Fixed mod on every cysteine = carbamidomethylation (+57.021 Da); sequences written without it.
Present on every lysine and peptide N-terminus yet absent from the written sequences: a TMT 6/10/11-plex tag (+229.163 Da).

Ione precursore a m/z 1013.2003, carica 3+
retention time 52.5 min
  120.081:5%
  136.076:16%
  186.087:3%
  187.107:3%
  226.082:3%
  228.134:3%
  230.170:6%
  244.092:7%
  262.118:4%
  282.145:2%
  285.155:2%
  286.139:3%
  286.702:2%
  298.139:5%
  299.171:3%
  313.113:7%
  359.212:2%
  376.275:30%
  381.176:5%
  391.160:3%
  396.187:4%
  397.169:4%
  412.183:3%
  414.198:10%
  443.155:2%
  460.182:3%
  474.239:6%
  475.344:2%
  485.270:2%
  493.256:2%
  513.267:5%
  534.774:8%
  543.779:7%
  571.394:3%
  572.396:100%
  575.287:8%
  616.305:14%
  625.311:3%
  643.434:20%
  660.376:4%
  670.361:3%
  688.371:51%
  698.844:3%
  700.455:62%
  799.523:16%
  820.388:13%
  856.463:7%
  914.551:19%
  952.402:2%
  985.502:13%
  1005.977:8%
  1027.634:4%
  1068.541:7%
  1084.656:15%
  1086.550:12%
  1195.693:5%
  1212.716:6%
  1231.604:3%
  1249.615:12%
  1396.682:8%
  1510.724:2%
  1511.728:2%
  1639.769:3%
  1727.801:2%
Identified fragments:
- 120.081: Imm-F
- 136.076: Imm-Y
- 186.087: QG internal
- 187.107: SV internal
- 226.082: NE-H2O internal
- 228.134: VQ internal
- 230.170: cleaved tag
- 244.092: NE internal
- 262.118: FN internal
- 285.155: VQG internal
- 286.139: GLD internal
- 286.702: y3++
- 298.139: PAE internal
- 299.171: QGL internal
- 359.212: b1
- 376.275: y1
- 391.160: FNE internal
- 414.198: QGLD internal
- 474.239: b2
- 475.344: y2
- 572.396: y3
- 575.287: b3
- 643.434: y4
- 660.376: a4
- 670.361: b4-H2O
- 688.371: b4
- 700.455: y5
- 799.523: y6
- 856.463: b6
- 914.551: y7
- 985.502: b7
- 1027.634: y8
- 1068.541: b8-H2O
- 1084.656: y9
- 1086.550: b8
- 1195.693: y10-NH3
- 1212.716: y10
- 1231.604: b9-H2O
- 1249.615: b9
- 1396.682: b10
- 1510.724: b11
- 1511.728: b11 13C
- 1639.769: b12
What it could be:
- EDTLPAETYFNESVQGLDVGAPVK, confident, 99%
Chemical formula: C130[13C]8H215N29[15N]2O45 | Mass error: +3.1 ppm | Intensity explained: 83% | Backbone bonds with an ion: 21 of 23 | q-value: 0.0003 | From protein: MCE family protein (DQK91_08325, A0A6P1ZIE9) | Neutral mass: 3036.579 Da

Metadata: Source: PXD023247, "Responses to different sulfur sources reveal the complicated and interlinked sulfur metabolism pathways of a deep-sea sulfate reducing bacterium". The analysed material came from Oceanidesulfovibrio marinus. The protease here was trypsin. Precursors were fragmented using HCD; instrument: Q Exactive Plus.